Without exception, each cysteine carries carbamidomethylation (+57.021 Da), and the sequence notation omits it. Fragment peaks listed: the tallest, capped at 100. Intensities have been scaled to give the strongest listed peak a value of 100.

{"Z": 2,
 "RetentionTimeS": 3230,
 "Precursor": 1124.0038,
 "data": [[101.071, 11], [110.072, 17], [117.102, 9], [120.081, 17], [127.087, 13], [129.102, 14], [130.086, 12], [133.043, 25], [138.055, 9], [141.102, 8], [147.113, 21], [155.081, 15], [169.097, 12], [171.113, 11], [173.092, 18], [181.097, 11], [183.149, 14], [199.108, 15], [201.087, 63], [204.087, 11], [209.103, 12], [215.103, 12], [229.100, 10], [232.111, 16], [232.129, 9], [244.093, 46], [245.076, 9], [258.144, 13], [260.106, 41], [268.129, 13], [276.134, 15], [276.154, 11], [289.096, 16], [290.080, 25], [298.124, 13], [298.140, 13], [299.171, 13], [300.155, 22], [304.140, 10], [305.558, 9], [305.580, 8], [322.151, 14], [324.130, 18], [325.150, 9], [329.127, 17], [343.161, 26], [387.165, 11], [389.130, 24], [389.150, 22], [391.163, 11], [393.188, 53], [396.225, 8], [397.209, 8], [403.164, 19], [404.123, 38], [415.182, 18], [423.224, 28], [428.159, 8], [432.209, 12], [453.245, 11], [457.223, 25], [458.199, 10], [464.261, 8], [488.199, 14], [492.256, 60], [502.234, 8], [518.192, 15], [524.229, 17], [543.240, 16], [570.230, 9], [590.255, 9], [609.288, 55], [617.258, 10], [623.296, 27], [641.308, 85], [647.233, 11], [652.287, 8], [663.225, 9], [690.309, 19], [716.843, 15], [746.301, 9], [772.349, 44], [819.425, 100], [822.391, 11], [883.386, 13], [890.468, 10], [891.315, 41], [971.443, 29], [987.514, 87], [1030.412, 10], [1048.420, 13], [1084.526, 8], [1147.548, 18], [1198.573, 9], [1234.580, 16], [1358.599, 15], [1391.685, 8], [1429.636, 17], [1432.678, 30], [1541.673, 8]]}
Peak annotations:
y(4) 457.223
y(6) 641.308
y(7) 772.349
y(9) 971.443
y(10) 1084.526
y(11) 1198.573
y(12) 1358.599
y(13) 1429.636
b(2) 201.087
b(3) 300.155
b(4) 415.182
b(5) 543.240
b(6) 690.309
y(6)-H2O 623.296
y(8)-NH3 883.386
a(2) 173.092
NLA internal 299.171
PSH-H2O internal 304.140
PSH internal 322.151
VDQ internal 343.161
DQF internal 391.163
PSHA internal 393.188
PSHAV internal 492.256
imm Q 101.071
imm H 110.072
imm F 120.081
imm C(cam) 133.043
Proposed peptide: AEVDQFQACNLAQMPSHAVM
Posterior probability: 99%
Modifications: only the fixed ones
Calculated mass: 2245.9918 Da
Error: +0.5 ppm
Share of listed intensity explained: 35%
Bond coverage: 13 of 19
Protein match: Melanotransferrin (Meltf, Q9R0R1)
Location: 609-628
Protein's organism: Mus musculus
Cleavage: one end was not made by the enzyme
Stretches of unproven order: A1-E2, A12-Q13, P15-S16, H17-M20

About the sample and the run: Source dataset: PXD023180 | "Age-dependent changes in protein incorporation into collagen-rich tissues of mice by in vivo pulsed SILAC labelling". Species: Mus musculus. Sample conditions: treatment: pulsed SILAC heavy lysine diet. Digested with trypsin. Peptides were fragmented with HCD.